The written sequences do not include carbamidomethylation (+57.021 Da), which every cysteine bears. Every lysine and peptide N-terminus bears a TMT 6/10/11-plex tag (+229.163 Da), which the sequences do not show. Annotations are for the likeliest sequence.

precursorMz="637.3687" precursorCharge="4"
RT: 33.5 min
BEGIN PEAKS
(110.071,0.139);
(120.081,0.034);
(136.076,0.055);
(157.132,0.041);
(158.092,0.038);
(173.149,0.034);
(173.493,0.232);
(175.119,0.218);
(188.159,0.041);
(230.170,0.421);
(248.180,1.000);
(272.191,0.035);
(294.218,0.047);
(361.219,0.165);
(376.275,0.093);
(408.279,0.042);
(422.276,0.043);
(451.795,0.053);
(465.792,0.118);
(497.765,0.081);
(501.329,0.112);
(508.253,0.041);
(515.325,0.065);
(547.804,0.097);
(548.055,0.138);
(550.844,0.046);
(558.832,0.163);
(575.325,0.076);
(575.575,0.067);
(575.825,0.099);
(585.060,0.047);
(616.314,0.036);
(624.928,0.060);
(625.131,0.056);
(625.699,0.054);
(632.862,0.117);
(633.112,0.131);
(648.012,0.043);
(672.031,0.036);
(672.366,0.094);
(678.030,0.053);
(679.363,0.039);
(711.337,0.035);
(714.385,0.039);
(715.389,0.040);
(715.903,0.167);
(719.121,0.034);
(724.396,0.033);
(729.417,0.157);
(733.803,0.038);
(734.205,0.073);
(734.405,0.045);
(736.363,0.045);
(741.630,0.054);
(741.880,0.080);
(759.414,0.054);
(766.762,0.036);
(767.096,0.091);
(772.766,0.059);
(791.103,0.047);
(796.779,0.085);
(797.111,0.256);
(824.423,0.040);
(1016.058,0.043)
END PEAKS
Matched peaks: 158.09 = y1-NH3, 175.12 = y1, 230.17 = tag ion, 294.22 = b1++, 361.22 = y3, 422.28 = b3++, 465.79 = b4++, 515.33 = b5++, 550.84 = b6++, 558.83 = y8++, 625.70 = b12+++, 632.86 = parent-H2O++++, 633.11 = parent-NH3++++, 672.37 = y6, 715.90 = b10++, 729.42 = b15+++, 759.41 = b11++
Possible identities:
1. KQQSVAGSADSKPVDVSR (0.99)
Mods: only the fixed ones | Calculated mass: 2545.4432 Da | Mass error: +1.0 ppm | Backbone bonds with an ion: 10 of 17 | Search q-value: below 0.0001 | Observed mass: 2545.446 Da | Order taken from the database: G7-D10, P13-D15, V16-S17

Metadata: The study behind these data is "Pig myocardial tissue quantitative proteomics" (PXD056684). Sample: Sus scrofa domesticus. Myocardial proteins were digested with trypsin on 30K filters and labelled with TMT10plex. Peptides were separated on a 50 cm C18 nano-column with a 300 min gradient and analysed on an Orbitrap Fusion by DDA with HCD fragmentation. The sample was digested using trypsin. Data were collected with HCD fragmentation on Orbitrap Fusion.